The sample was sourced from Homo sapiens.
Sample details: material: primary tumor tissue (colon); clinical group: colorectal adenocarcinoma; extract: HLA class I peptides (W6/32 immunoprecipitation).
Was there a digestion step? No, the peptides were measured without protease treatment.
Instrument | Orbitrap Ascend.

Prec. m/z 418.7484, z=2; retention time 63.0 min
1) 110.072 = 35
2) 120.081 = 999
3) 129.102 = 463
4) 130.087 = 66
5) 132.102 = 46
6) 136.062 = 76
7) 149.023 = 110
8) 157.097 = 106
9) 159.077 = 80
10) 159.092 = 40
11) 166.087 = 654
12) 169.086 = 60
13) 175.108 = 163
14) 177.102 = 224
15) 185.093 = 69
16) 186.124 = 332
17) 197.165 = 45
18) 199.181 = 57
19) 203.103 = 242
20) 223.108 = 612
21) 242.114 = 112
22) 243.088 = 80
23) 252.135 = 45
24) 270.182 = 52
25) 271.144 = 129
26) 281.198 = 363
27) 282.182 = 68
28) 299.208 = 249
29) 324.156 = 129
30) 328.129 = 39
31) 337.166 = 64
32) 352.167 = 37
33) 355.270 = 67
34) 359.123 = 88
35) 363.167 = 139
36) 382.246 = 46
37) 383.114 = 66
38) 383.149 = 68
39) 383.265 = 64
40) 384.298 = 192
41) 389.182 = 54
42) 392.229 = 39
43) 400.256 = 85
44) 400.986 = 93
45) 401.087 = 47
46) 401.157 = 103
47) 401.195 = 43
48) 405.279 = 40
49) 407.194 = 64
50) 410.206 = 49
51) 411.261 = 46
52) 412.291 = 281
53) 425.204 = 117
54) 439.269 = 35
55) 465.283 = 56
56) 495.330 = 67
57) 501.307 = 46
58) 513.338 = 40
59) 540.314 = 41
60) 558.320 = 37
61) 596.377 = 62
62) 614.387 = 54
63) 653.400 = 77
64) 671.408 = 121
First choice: GKILTTGF
Match confidence: 0.99
Lower-ranked matches: n/a
Mods: none | Chemical formula: C39H65N9O11 | Theoretical neutral mass: 835.4804 Da | Mass error: +2.3 ppm | Matched intensity: 62% | Bonds covered: 6 of 7 | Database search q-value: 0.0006 | Protein match: Coronin-1A (CORO1A, P31146)
Peak labels: imm(F) at 120.081, TG internal at 159.077, y1 at 166.087, TT-CO internal at 175.108, TT-H2O internal at 185.093, b2 at 186.124, TT internal at 203.103, y2 at 223.108, b3-H2O at 281.198, b3-NH3 at 282.182, b3 at 299.208, y3 at 324.156, KIL internal at 355.270, a4 at 384.298, y4-H2O at 407.194, b4 at 412.291, y4 at 425.204, b5-H2O at 495.330, b5 at 513.338, b6-H2O at 596.377, b6 at 614.387, b7-H2O at 653.400, b7 at 671.408